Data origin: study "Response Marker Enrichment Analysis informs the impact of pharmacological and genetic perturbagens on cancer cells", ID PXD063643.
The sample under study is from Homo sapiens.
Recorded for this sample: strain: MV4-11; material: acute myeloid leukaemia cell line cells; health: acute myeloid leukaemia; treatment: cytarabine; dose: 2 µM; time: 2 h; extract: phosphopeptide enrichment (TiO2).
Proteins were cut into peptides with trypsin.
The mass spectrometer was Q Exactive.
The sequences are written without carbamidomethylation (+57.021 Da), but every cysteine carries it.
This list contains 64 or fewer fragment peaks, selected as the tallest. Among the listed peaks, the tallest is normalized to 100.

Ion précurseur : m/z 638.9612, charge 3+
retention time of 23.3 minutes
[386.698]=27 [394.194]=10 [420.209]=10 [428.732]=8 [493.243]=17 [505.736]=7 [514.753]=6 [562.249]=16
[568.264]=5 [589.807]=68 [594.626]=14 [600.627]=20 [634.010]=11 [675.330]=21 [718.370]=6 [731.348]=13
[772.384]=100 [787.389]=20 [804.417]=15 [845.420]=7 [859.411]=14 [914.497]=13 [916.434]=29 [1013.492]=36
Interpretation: QARPGPQS(ph)PGSPLEEER
How sure: 90%
Mods: phosphorylation on S8 | Formula: C76H124N25O31P | Error: -0.8 ppm | Matched intensity: 60% | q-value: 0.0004 | Precursor neutral mass: 1913.862 Da
Matched peaks: y6 772.384; y9 1013.492; y8 916.434; y6++ 386.698; y5 675.330; b5-NH3 493.243; y4 562.249; b8-H3PO4 804.417; y7 859.411; y14-H3PO4++ 731.348; b7-NH3 718.370